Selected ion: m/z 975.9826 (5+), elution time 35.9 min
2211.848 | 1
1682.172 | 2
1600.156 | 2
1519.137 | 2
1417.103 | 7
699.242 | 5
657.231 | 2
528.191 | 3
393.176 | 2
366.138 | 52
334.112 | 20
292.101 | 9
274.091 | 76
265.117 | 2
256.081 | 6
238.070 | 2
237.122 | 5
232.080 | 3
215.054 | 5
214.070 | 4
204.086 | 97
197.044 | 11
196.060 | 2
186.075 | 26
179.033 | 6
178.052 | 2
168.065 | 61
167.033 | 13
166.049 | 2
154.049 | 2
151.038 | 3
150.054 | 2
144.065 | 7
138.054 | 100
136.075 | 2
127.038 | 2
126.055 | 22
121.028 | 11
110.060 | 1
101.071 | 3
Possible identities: not identified
Precursor neutral mass: 4874.877 Da

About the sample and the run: The sample derives from Equus caballus. Recorded for this sample: material: pregnant mare serum gonadotropin product; product: company A. For digestion, trypsin was used. Instrument | Q Exactive.